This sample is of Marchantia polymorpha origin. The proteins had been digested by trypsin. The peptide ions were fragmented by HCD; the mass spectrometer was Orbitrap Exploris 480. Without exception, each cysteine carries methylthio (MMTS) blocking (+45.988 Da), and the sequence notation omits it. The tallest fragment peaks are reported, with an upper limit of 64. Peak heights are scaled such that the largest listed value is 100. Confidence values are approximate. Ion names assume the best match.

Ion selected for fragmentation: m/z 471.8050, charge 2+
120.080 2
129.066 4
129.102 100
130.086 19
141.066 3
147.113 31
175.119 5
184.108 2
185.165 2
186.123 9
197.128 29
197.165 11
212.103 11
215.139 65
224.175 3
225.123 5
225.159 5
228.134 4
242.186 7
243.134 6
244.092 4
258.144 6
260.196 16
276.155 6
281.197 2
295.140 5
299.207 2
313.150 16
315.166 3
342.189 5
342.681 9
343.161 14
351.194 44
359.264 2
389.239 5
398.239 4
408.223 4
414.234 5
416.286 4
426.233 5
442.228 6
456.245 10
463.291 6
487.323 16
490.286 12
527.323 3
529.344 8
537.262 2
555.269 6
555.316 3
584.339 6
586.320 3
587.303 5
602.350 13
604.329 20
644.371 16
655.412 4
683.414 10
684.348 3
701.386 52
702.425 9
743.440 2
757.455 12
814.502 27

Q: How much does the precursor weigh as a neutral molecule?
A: Neutral mass: 941.595 Da; formula: (m/z − 1.00728) × 2.

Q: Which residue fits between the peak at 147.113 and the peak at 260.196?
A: The difference is 113.083, which corresponds to leucine or isoleucine (L/I), residue mass 113.084.

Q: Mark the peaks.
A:
y(1) +K	147.113
y(2) +L	260.196
y(3) +V	359.264
y(4) +G	416.286
y(5) +A	487.323
y(6) +D	602.350
y(8) +LV	814.502
b(2) +KL	242.186
b(5) +VDA	527.323
b(6) +G	584.339
y(1)-H2O	129.102
y(1)-NH3	130.086
b(2)-H2O	224.175
b(2)-NH3	225.159
precursor-NH3++	463.291
internal AGV	228.134
internal DAG	244.092
internal VDAG	343.161

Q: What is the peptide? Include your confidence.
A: KLVDAGVLK [fairly confident, 90%]

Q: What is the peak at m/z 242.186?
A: m/z 242.186: b(2), the first 2 residues (KL), charge 1+.